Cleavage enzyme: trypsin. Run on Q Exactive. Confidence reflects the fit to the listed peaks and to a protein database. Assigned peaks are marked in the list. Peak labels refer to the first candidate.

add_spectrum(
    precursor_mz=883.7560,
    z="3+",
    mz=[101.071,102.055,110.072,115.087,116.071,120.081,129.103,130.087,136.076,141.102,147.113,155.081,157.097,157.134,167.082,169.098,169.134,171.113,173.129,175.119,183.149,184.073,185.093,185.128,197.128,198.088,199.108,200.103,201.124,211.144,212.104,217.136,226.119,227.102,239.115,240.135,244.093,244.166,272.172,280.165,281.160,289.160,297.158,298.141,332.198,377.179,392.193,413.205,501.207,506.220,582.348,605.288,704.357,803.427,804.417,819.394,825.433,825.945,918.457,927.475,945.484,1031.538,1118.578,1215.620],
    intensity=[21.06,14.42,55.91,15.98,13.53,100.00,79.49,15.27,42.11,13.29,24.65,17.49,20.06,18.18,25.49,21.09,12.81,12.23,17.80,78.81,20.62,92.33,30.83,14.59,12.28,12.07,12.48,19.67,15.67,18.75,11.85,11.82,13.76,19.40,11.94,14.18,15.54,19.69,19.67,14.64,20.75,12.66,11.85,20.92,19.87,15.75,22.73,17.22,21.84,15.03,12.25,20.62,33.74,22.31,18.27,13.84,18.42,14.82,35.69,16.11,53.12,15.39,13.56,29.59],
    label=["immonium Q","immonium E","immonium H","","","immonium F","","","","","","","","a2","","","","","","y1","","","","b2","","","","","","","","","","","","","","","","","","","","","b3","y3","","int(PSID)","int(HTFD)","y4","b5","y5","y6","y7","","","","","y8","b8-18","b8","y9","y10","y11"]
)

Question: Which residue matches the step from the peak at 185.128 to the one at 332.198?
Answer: The two peaks differ by 147.070; this matches phenylalanine (F), residue mass 147.068.

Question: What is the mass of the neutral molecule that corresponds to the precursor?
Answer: The neutral mass is 2648.246 Da, from (m/z − 1.00728) × 3.

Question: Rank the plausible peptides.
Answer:
  ALFLHTFDPPS(+79.97)QPSIDVVVESDR: 0.98

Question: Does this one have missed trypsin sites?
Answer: It has none.

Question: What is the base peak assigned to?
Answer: Ion: immonium F. m/z: 120.081. Corresponds to the immonium ion of phenylalanine.

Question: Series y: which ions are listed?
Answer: y1, y3, y4, y5, y6, y7, y8, y9, y10 and y11.

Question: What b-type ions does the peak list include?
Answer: b2, b3, b5 and b8.